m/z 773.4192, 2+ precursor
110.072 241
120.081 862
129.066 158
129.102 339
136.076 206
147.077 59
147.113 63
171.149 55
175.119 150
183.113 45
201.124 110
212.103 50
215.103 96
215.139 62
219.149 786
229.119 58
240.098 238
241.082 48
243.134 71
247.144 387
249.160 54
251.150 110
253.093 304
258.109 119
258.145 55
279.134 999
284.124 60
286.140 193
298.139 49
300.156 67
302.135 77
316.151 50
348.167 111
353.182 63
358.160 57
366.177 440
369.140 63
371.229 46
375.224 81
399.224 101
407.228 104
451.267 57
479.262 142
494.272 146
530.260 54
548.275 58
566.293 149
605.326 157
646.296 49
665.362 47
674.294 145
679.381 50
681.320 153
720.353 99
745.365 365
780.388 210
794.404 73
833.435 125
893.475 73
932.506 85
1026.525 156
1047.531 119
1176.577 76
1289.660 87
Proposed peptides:
1. FVVDSILHDIKPY (confidence 0.55)
Annotation:
| m/z | ion |
|---|---|
| 279.134 | y2 |
| 407.228 | y3 |
| 247.144 | b2 |
| 548.275 | b5 |
| 1026.525 | b9 |
| 530.260 | b5-H2O |
| 219.149 | a2 |
| 284.124 | int. VDS-H2O |
| 298.139 | int. DSI-H2O |
| 302.135 | int. VDS |
| 316.151 | int. DSI |
| 366.177 | int. LHD |
| 451.267 | int. SILH |
| 479.262 | int. ILHD |
| 494.272 | int. HDIK |
| 110.072 | imm. H |
| 120.081 | imm. F |
| 136.076 | imm. Y |

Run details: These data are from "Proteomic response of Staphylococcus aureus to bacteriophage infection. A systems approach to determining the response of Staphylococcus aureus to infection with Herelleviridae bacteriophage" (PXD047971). Organism: Staphylococcus aureus. Sample details: strain: SA191REV (sequence type 239); material: cells; medium: LB. Peptides were produced with trypsin as the protease. Mass spectrometer used: Q Exactive HF.